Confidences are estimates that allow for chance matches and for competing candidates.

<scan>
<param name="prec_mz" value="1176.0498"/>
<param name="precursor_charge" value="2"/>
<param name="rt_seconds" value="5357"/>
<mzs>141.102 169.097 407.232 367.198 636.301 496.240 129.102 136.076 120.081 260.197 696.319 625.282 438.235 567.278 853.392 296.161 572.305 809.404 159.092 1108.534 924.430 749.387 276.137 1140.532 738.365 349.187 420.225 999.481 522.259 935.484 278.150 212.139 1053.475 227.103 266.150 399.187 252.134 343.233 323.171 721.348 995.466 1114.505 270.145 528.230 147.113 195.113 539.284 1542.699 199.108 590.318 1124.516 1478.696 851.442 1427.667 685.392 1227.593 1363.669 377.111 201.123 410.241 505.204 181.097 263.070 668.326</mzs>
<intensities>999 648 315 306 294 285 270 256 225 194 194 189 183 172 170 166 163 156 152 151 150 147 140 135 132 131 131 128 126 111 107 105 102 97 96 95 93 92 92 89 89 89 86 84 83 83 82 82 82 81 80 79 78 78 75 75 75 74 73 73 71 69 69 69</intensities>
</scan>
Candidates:
#1 APPTAEELDAELDSYINDM(+15.99)KI (0.99)
Elemental formula: C101H159N23O39S
Share of listed intensity explained: 82%
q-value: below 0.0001
Measured neutral mass: 2350.085 Da
Stretches of unproven order: S14-Y15, K20-I21
Matched peaks:
- 260.20: y(2)
- 407.23: y(3)
- 522.26: y(4)
- 636.30: y(5)
- 749.39: y(6)
- 999.48: y(8)
- 1114.51: y(9)
- 1227.59: y(10)
- 1427.67: y(12)
- 1542.70: y(13)
- 1140.53: y(20) 2+
- 169.10: b(2)
- 266.15: b(3)
- 367.20: b(4)
- 438.24: b(5)
- 567.28: b(6)
- 696.32: b(7)
- 809.40: b(8)
- 924.43: b(9)
- 995.47: b(10)
- 1124.52: b(11)
- 343.23: y(3)-CH4SO
- 572.31: y(5)-CH4SO
- 685.39: y(6)-CH4SO
- 935.48: y(8)-CH4SO
- 1363.67: y(12)-CH4SO
- 1478.70: y(13)-CH4SO
- 1108.53: y(20)-CH4SO 2+
- 349.19: b(4)-H2O
- 420.23: b(5)-H2O
- 141.10: a(2)
- 410.24: a(5)
- 539.28: a(6)
- 668.33: a(7)
- 181.10: PT-H2O internal
- 195.11: PP internal
- 199.11: PT internal
- 252.13: PTA-H2O internal
- 263.07: DM(+15.99) internal
- 270.15: PTA internal
- 276.14: M(+15.99)K internal
- 278.15: PPT-H2O internal
- 296.16: PPT internal
- 377.11: NDM(+15.99) internal
- 399.19: PTAE internal
- 496.24: PPTAE internal
- 505.20: NDM(+15.99)K internal
- 528.23: PTAEE internal
- 625.28: PPTAEE internal
- 136.08: imm Y

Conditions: The sample analysed here came from Drosophila melanogaster. Digestion protease: trypsin. Peptides were fragmented with HCD and the spectra were recorded on Q Exactive.